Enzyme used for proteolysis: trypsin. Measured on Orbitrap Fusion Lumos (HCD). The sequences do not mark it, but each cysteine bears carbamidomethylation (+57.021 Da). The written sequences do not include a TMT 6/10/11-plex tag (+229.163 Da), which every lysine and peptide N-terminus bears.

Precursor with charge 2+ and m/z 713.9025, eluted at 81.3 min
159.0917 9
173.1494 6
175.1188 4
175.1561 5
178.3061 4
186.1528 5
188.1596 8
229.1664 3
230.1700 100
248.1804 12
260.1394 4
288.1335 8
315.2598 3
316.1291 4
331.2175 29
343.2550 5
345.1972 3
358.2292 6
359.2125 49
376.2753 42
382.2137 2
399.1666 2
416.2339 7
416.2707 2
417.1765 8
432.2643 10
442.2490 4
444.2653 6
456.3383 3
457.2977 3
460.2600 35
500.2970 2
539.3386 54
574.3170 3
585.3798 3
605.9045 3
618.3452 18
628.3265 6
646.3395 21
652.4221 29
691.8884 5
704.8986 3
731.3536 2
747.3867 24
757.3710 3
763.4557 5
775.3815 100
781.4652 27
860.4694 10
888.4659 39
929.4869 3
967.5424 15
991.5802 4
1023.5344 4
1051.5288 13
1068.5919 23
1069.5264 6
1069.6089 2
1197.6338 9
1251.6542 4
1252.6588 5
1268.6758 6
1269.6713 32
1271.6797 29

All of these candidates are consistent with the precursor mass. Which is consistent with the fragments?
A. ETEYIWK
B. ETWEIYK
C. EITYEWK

Candidate B, ETWEIYK. Count of matched b and y ions: 6 for A, 12 for B and 4 for C.

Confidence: 99%
What each peak is:
159.09 imm. W
230.17 whole tag
260.14 TW-CO internal
288.13 TW internal
316.13 WE internal
331.22 a1
359.21 b1
376.28 y1
399.17 TWE-H2O internal
417.18 TWE internal
432.26 a2
442.25 b2-H2O
460.26 b2
539.34 y2
618.35 a3
628.33 b3-H2O
646.34 b3
652.42 y3
704.90 parent-H2O²⁺
747.39 a4
757.37 b4-H2O
763.46 y4-H2O
775.38 b4
781.47 y4
860.47 a5
888.47 b5
967.54 y5
1023.53 a6
1051.53 b6
1068.59 y6